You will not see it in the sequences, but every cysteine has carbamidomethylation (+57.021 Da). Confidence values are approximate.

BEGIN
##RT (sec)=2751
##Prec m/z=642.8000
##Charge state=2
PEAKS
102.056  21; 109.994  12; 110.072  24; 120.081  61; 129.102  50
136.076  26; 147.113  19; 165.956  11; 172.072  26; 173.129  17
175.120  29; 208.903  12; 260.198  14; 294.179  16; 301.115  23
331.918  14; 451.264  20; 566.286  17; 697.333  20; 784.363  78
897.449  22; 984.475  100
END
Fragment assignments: 175.120 (y1), 451.264 (y3), 566.286 (y4), 697.333 (y5), 784.363 (y6), 897.449 (y7), 984.475 (y8), 172.072 (b2), 301.115 (b3), 102.056 (Imm-E), 136.076 (Imm-Y)
Proposed peptide: NGESLSMDYIR
Estimated probability: 0.99
Alternative assignments: none
PTMs: none; Molecular formula: C53H85N15O20S; Theoretical neutral mass: 1283.5816 Da; Mass error: +3.0 ppm; Intensity explained: 61%; Taxon: Homo sapiens; Residues whose order the peaks leave open: N1-G2, Y9-I10

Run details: The sample analysed here came from Homo sapiens. Sample details: run type: fraction series; material: kidney cortex biopsy, pooled; fraction: gel slice 03. The digest was prepared with trypsin. Spectrometer: Q Exactive HF.